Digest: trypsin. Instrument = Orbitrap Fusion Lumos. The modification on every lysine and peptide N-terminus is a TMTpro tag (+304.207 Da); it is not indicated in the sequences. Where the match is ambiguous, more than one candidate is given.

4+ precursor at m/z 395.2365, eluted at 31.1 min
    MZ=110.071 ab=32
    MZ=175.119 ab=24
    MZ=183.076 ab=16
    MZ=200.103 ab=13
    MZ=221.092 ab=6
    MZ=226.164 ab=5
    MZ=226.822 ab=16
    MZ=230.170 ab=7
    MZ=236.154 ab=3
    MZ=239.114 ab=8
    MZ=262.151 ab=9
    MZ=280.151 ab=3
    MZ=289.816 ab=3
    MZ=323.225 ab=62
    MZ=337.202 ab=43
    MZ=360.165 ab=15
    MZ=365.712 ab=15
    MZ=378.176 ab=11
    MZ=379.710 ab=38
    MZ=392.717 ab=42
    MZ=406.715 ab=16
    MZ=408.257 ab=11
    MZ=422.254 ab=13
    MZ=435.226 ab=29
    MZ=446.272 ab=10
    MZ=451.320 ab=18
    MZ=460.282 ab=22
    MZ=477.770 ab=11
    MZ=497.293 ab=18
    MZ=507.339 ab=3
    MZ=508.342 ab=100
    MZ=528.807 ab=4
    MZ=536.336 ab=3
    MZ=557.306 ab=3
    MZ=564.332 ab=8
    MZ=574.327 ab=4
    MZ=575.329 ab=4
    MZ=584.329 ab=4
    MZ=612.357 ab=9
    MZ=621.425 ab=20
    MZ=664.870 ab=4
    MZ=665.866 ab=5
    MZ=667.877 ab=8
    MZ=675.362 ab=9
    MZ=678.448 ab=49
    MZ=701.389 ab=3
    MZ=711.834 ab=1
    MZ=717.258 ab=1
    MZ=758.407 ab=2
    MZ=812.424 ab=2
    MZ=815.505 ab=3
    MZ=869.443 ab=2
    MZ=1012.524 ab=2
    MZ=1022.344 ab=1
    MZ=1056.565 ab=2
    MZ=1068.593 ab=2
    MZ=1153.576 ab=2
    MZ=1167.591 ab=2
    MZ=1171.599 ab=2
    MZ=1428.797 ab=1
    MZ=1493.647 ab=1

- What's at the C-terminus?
  Lysine, written K.

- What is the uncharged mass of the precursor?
  First m/z − 1.00728, then × 4: 1576.917 Da.

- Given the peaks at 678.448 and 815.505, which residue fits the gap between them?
  With a residue mass of 137.059, histidine (H) matches the gap of 137.057.

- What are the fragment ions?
  y1 at 451.320; y1(2+) at 226.164; y2 at 508.342; y3 at 621.425; y4 at 678.448; y5 at 815.505; y5(2+) at 408.257; y8-18(2+) at 528.807; immonium H at 110.071

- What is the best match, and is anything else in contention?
    AQASTHGIGK [99%]

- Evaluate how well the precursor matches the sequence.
  Calculated m/z: 395.2368; error: -0.8 ppm.

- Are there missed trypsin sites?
  No.